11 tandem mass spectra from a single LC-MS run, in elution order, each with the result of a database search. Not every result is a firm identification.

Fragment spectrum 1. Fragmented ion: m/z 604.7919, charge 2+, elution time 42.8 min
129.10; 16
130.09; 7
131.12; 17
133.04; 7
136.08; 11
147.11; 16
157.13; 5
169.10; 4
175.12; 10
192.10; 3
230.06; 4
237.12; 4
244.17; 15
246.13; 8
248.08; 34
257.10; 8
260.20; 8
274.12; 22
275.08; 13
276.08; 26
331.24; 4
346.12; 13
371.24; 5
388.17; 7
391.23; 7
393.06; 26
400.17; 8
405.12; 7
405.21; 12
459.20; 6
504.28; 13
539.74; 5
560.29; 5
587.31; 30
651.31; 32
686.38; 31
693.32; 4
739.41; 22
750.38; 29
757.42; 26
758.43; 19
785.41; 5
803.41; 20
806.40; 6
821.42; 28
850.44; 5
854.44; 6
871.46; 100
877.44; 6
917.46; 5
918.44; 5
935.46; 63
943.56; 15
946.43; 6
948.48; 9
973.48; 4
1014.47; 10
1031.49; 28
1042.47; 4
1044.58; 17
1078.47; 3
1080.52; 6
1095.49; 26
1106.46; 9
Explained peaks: {"175.12": "y1+ +R", "405.21": "y3+ +TE", "504.28": "y4+ +V", "651.31": "y5+ +M[+15.9949]", "750.38": "y6+ +V", "821.42": "y7+ +A", "935.46": "y8+ +N", "1095.49": "y9+ +C[+57.0215]", "274.12": "b2+ +IC[+57.0215]", "388.17": "b3+ +N", "459.20": "b4+ +A", "587.31": "y5-CH4SO+", "686.38": "y6-CH4SO+", "757.42": "y7-CH4SO+", "803.41": "y7-H2O+", "871.46": "y8-CH4SO+", "917.46": "y8-H2O+", "918.44": "y8-NH3+", "1031.49": "y9-CH4SO+", "1078.47": "y9-NH3+", "539.74": "y9-NH3++", "246.13": "a2+", "346.12": "int. C[+57.0215]NA", "133.04": "Imm-C(cam)"}
Best hit: IC[+57.0215]NAVM[+15.9949]VTER, probability 99%

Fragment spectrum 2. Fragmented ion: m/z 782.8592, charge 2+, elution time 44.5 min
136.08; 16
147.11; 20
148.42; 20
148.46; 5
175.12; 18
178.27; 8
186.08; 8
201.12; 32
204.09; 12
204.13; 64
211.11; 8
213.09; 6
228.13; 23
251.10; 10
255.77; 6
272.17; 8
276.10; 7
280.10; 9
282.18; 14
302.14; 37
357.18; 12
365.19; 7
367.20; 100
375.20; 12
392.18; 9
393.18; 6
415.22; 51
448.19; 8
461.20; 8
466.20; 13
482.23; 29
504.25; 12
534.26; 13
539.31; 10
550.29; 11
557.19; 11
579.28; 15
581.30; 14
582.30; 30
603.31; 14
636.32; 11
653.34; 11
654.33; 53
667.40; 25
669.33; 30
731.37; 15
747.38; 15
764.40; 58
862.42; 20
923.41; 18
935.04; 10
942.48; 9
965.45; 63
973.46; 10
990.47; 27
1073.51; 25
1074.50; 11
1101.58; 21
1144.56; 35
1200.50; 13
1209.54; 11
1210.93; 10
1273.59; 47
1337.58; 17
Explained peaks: {"175.12": "y1+ +R", "375.20": "y3+ +AE", "504.25": "y4+ +E", "603.31": "y5+ +V", "731.37": "y6+ +Q", "862.42": "y7+ +M", "990.47": "y8+ +Q", "1337.58": "y11+ +EAM[+15.9949]", "228.13": "b2+ +VQ", "357.18": "b3+ +E", "1073.51": "y9-CH4SO+", "1273.59": "y11-CH4SO+", "211.11": "b2-NH3+"}
Best hit: VQEAM[+15.9949]QMQVEAER, probability 90%

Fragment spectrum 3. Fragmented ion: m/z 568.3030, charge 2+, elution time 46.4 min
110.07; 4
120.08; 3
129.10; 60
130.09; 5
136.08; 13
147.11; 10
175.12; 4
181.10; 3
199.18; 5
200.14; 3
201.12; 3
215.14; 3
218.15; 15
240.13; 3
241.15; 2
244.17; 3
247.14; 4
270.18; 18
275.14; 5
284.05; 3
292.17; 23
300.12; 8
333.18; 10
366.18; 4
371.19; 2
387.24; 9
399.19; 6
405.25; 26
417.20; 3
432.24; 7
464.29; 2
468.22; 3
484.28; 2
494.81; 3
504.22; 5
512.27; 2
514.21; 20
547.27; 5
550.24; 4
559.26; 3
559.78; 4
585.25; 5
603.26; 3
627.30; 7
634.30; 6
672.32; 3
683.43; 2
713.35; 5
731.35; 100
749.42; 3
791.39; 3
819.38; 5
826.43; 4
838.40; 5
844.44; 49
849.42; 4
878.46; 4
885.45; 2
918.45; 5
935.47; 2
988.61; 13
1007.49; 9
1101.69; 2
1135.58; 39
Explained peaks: {"147.11": "y1+ +K", "218.15": "y2+ +A", "464.29": "y4+ +FV", "749.42": "y7+ +GDI", "878.46": "y8+ +E", "672.32": "b6+", "819.38": "b7+ +F", "918.45": "b8+ +V", "129.10": "y1-H2O+", "130.09": "y1-NH3+", "200.14": "y2-H2O+", "201.12": "y2-NH3+", "240.13": "b2-H2O+", "791.39": "a7+", "120.08": "Imm-F"}
Best hit: KEEGDIFVAK, probability 90%

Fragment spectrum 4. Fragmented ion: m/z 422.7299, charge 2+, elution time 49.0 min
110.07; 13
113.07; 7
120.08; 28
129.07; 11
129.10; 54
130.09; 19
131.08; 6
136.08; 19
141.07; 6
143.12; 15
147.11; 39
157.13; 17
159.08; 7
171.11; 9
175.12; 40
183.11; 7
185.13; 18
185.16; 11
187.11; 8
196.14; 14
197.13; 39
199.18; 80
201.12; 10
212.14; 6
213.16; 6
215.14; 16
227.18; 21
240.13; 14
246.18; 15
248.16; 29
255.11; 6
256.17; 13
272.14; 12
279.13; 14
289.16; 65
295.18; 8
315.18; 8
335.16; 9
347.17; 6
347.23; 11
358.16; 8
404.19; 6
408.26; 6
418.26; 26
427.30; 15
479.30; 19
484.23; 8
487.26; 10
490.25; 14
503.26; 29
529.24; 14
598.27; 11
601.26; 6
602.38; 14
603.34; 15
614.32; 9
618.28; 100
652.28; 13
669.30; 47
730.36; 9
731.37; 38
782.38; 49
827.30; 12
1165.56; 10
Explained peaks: {"175.12": "y1+ +R", "289.16": "y2+ +N", "404.19": "y3+ +D", "503.26": "y4+ +V", "618.28": "y5+ +D", "731.37": "y6+ +L", "227.18": "b2+ +LL", "272.14": "y2-NH3+", "601.26": "y5-NH3+", "199.18": "a2+"}
Best hit: LLDVDNR, probability 95%

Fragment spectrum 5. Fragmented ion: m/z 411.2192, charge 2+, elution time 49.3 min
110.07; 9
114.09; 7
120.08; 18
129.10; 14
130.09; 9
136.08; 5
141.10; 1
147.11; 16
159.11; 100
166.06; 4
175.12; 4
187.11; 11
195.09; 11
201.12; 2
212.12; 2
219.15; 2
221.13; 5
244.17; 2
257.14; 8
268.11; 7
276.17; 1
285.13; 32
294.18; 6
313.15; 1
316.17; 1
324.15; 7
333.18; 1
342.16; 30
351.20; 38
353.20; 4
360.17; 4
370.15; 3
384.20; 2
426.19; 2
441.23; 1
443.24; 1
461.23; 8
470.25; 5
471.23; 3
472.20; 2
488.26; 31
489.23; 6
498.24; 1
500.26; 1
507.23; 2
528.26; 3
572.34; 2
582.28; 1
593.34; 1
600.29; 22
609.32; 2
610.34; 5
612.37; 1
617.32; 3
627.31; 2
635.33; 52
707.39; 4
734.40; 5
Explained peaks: {"147.11": "y1+ +K", "294.18": "y2+ +F", "351.20": "y3+ +G", "488.26": "y4+ +H", "635.33": "y5+ +F", "734.40": "y6+ +V", "187.11": "b2+ +SV", "471.23": "b4+ +FH", "528.26": "b5+ +G", "129.10": "y1-H2O+", "130.09": "y1-NH3+", "276.17": "y2-H2O+", "470.25": "y4-H2O+", "316.17": "b3-H2O+", "159.11": "a2+", "443.24": "a4+", "500.26": "a5+", "195.09": "int. HG", "257.14": "int. FH-CO", "285.13": "int. FH", "342.16": "int. FHG", "384.20": "int. VFH", "441.23": "int. VFHG", "489.23": "int. FHGF", "110.07": "Imm-H", "120.08": "Imm-F"}
Best hit: SVFHGFK, probability 99%

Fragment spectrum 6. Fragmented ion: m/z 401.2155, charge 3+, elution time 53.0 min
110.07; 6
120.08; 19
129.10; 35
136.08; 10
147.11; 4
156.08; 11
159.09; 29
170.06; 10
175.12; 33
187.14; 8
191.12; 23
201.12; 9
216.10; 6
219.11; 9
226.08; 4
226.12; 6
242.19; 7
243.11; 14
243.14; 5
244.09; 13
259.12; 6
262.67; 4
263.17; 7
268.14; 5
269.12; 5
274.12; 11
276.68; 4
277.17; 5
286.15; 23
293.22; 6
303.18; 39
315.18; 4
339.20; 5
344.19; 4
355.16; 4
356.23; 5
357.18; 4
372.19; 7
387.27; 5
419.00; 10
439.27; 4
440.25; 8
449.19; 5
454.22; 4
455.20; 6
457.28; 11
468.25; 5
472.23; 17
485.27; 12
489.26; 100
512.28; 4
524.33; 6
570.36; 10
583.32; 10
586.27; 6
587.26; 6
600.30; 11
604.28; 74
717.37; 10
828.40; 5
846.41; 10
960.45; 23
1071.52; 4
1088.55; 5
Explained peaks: {"175.12": "y1+ +R", "303.18": "y2+ +Q", "489.26": "y3+ +W", "604.28": "y4+ +D", "717.37": "y5+ +L", "846.41": "y6+ +E", "960.45": "y7+ +N", "1088.55": "y8+ +K", "242.19": "b2+ +IK", "356.23": "b3+ +N", "485.27": "b4+ +E", "243.14": "b4++", "286.15": "y2-NH3+", "472.23": "y3-NH3+", "586.27": "y4-H2O+", "587.26": "y4-NH3+", "828.40": "y6-H2O+", "1071.52": "y8-NH3+", "339.20": "b3-NH3+", "468.25": "b4-NH3+", "457.28": "a4+", "216.10": "int. NE-CO", "226.08": "int. NE-H2O", "244.09": "int. NE", "357.18": "int. NEL", "372.19": "int. KNE", "159.09": "Imm-W"}
Best hit: IKNELDWQR, probability 99%

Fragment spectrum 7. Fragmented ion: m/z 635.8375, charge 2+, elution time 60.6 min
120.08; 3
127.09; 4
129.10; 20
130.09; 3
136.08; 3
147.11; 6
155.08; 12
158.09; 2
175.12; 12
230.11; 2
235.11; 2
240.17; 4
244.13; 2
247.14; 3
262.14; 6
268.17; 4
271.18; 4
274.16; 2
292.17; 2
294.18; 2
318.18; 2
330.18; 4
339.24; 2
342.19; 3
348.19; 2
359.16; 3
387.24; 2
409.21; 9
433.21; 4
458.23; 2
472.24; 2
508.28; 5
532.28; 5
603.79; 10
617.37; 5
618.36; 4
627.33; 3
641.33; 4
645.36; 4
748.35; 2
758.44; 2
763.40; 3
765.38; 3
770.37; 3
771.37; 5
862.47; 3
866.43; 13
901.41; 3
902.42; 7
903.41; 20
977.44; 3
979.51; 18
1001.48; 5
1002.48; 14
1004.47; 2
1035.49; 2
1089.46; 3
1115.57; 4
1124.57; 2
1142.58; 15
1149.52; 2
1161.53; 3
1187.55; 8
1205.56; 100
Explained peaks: {"147.11": "y1+ +K", "262.14": "y2+ +D", "409.21": "y3+ +F", "508.28": "y4+ +V", "765.38": "y6+ +QE", "866.43": "y7+ +T", "979.51": "y8+ +L", "1142.58": "y9+ +Y", "292.17": "b2+ +KY", "763.40": "b6+", "862.47": "b7+ +V", "1124.57": "b9+ +FD", "129.10": "y1-H2O+", "130.09": "y1-NH3+", "244.13": "y2-H2O+", "748.35": "y6-NH3+", "274.16": "b2-H2O+", "387.24": "b3-H2O+", "627.33": "precursor-NH3++", "458.23": "int. TQEV", "472.24": "int. LTQE", "120.08": "Imm-F", "136.08": "Imm-Y"}
Best hit: KYLTQEVFDK, probability 99%

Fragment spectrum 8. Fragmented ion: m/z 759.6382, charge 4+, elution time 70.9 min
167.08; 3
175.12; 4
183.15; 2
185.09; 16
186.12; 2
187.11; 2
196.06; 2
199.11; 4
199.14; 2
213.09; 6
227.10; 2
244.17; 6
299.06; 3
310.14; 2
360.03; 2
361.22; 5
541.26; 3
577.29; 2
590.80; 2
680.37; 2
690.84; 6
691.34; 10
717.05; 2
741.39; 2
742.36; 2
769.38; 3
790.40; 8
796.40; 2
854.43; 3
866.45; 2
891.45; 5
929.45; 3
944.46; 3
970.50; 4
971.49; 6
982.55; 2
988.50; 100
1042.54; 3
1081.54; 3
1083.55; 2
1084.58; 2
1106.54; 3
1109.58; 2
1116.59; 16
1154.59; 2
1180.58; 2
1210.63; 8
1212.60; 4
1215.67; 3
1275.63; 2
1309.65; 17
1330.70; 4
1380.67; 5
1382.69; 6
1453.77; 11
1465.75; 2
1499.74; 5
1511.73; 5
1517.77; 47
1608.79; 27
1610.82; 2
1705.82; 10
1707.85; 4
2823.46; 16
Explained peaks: {"175.12": "y1+ +R", "361.22": "y3+ +SV", "577.29": "y5+ +TD", "691.34": "y6+ +N", "790.40": "y7+ +V", "891.45": "y8+ +T", "988.50": "y9+ +P", "1116.59": "y10+ +K", "1215.67": "y11+ +V", "1330.70": "y12+ +D", "866.45": "y24+++", "2823.46": "y26+ +PE", "213.09": "b2+ +DP", "310.14": "b3+ +P", "1705.82": "b16+", "970.50": "y9-H2O+", "971.49": "y9-NH3+", "185.09": "a2+", "187.11": "int. SV", "199.11": "int. PT", "227.10": "int. PE", "541.26": "int. PTNVE"}
Best hit: DPPEGDTIRPTNVEAIDVKPTVNTDSVR, probability 90%

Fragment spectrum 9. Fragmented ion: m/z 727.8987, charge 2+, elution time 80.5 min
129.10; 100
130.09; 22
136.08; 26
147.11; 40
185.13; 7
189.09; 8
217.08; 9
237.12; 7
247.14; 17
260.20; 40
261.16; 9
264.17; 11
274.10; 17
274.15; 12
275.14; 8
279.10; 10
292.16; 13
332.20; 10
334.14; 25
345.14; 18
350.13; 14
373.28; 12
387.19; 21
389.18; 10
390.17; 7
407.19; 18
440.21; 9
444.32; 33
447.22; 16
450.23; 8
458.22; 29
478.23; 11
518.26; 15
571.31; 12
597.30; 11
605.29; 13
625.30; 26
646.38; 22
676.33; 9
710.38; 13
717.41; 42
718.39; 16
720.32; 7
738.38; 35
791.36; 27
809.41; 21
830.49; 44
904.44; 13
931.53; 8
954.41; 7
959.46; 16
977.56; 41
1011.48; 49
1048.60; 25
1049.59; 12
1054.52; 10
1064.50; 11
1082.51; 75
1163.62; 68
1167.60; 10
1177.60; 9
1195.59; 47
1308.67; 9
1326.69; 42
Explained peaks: {"147.11": "y1+ +K", "260.20": "y2+ +I", "373.28": "y3+ +L", "444.32": "y4+ +A", "646.38": "y6+ +SD", "717.41": "y7+ +A", "830.49": "y8+ +L", "977.56": "y9+ +F", "1048.60": "y10+ +A", "1163.62": "y11+ +D", "1326.69": "y12+ +Y", "292.16": "b2+ +KY", "407.19": "b3+ +D", "478.23": "b4+ +A", "625.30": "b5+ +F", "738.38": "b6+ +L", "809.41": "b7+ +A", "1011.48": "b9+ +SD", "1082.51": "b10+ +A", "1195.59": "b11+ +L", "1308.67": "b12+ +I", "129.10": "y1-H2O+", "130.09": "y1-NH3+", "274.15": "b2-H2O+", "275.14": "b2-NH3+", "389.18": "b3-H2O+", "390.17": "b3-NH3+", "440.21": "b8-NH3++", "1064.50": "b10-H2O+", "1177.60": "b11-H2O+", "264.17": "a2+", "450.23": "a4+", "597.30": "a5+", "710.38": "a6+", "1054.52": "a10+", "1167.60": "a11+", "185.13": "int. LA", "261.16": "int. FL", "274.10": "int. ASD", "279.10": "int. YD", "332.20": "int. AFL", "334.14": "int. DAF", "345.14": "int. ASDA", "350.13": "int. YDA", "387.19": "int. LASD", "447.22": "int. DAFL", "136.08": "Imm-Y"}
Best hit: KYDAFLASDALIK, probability 99%

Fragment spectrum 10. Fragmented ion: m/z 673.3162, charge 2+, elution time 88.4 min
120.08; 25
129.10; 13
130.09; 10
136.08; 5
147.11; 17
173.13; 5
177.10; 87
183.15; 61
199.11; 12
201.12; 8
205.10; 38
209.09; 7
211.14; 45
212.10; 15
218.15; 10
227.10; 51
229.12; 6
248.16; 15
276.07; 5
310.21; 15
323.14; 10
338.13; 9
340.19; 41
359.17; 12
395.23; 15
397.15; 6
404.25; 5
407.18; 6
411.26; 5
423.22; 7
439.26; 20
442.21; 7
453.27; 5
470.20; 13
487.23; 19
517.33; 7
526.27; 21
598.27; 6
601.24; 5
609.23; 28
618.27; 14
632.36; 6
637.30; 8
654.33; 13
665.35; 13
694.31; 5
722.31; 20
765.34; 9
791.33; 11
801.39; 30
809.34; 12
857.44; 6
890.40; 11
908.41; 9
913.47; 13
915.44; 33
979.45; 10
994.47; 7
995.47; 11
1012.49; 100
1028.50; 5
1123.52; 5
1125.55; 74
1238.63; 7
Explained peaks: none
Best hit: unassigned

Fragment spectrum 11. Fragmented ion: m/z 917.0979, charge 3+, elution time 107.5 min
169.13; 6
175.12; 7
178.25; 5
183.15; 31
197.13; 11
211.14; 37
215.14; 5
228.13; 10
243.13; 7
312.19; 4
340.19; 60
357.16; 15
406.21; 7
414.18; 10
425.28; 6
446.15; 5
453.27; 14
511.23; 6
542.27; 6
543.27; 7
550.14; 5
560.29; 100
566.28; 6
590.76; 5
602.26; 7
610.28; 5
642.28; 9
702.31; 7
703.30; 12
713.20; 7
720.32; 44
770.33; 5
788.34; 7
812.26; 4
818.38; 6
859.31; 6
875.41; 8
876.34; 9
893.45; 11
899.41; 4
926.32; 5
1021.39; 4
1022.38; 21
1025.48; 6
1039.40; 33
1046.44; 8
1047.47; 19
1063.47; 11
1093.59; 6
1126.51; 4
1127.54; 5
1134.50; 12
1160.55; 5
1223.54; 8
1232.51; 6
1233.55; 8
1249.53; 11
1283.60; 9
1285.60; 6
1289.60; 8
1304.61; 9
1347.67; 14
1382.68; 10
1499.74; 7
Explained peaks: none
Best hit: unidentified

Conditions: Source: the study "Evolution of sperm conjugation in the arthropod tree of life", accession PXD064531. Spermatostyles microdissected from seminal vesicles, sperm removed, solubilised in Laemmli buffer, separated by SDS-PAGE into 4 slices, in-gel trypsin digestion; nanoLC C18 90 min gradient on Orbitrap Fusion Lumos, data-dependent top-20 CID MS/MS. Sample conditions: organism: Lepyronia quadrangularis; material: spermatostyles (pooled from several males); extract: SDS-PAGE gel slice, in-gel tryptic digest; fraction: gel slice 3. Enzymatic digestion was performed using trypsin. The peptides were measured on Orbitrap Fusion Lumos.